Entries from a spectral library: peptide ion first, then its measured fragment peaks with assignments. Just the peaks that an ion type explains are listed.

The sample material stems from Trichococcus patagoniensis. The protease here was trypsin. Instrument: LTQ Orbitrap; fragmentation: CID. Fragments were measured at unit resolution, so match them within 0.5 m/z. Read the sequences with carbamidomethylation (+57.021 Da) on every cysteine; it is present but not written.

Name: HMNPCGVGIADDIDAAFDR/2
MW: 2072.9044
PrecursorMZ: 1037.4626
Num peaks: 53
365.1 49 b3-18
366.1 10 b3-18 iso1
383.2 19 b3
579.2 52 y5
580.2 10 y5 iso1
640.2 8 b5
694.1 10 y6
697.1 8 b6
768.1 4 a7
779.2 5 b7-17
780.3 3 b7-17 iso1
796.1 47 b7
797.2 9 b7 iso1
807.3 39 y7
808.4 12 y7 iso1
846.5 42 y16^2
853.4 8 b8
854.3 4 b8 iso1
903.3 12 y17^2
922.4 42 y8
923.5 15 y8 iso1
938.3 5 a9
966.2 28 b9
967.4 12 b9 iso1
969.0 11 y18^2
1028.3 7 prec-18^2
1108.4 43 y10
1109.3 15 y10 iso1
1152.3 35 b11
1153.3 9 b11 iso1
1221.4 7 y11
1222.4 5 y11 iso1
1267.4 28 b12
1268.4 16 b12 iso1
1278.4 53 y12
1279.5 32 y12 iso1
1380.3 11 b13
1381.5 6 b13 iso1
1417.6 3 y14-17
1434.6 17 y14
1435.5 11 y14 iso1
1495.4 74 b14
1496.4 35 b14 iso1
1566.4 4 b15
1594.7 3 y15
1595.7 4 y15 iso1
1673.5 3 y16-18
1691.5 100 y16
1692.7 88 y16 iso1
1805.6 40 y17
1806.7 43 y17 iso1
1899.5 28 b18
1900.5 15 b18 iso1
Confidence: secure

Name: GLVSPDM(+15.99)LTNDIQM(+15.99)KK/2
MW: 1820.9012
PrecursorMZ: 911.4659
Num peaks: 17
356.8 6 b4
627.2 8 y10^2
663.2 14 y5
664.1 4 y5 iso1
733.3 62 y12^2
776.8 100 y13^2
826.1 13 y14^2
829.1 8 b8
892.4 8 y7
993.1 14 y8
994.2 7 y8 iso1
1106.2 8 y9
1253.3 10 y10
1465.5 33 y12
1466.4 7 y12 iso1
1552.5 6 y13
1675.7 6 b15
Confidence: secure

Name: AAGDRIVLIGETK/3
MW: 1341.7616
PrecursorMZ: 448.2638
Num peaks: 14
142.8 2 b2
330.7 9 y6^2
342.1 21 b7^2
398.5 20 b8^2
434.2 23 y4
471.2 2 b5
547.2 22 y5
572.3 3 y10^2
584.0 17 b6
600.8 100 y11^2
636.4 16 y12^2
660.1 21 y6
683.3 16 b7
796.2 19 b8
Confidence: secure

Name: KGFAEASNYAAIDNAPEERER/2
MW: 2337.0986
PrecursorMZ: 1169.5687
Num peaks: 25
903.3 18 y16^2
968.2 7 b9
969.3 2 b9 iso1
982.3 9 y8-18
1000.3 100 y8
1001.4 34 y8 iso1
1003.3 3 y18^2
1077.1 9 y19^2
1097.2 4 y9-18
1105.3 13 y20^2
1110.2 7 b11
1111.4 3 b11 iso1
1223.2 11 b12
1224.3 6 b12 iso1
1320.2 7 b13-18
1321.4 13 b13-17
1322.3 2 b13-17 iso1
1338.4 76 b13
1339.3 53 b13 iso1
1452.4 4 b14
1523.3 7 b15
1524.3 4 b15 iso1
1749.4 11 b17
1750.4 8 b17 iso1
1878.4 8 b18
Confidence: secure

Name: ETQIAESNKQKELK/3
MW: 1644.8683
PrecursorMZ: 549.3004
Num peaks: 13
260.1 9 y2
331.1 3 a3
472.6 12 y12^3 or b4
487.8 4 y8^2
525.2 3 b5-18
552.2 11 y9^2
587.8 100 y10^2
644.1 44 y11^2
654.3 3 b6-18
684.8 58 b12-18^2
693.7 14 b12^2
708.3 16 y12^2
758.9 5 y13^2
Confidence: secure

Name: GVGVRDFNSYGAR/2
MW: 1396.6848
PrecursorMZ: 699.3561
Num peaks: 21
303.0 7 y3
466.1 7 y4
469.1 4 b5
553.0 7 y5
584.1 43 b6
667.0 12 y6
668.2 6 y6 iso1
690.0 38 prec-18^2
691.0 100 prec-17^2
814.3 41 y7
815.3 15 y7 iso1
845.2 11 b8
846.3 4 b8 iso1
929.0 20 y8
929.9 6 y8 iso1
932.5 8 b9
1095.1 13 b10
1223.4 27 b12
1224.5 23 b12 iso1
1241.6 10 y11
1242.5 4 y11 iso1
Confidence: secure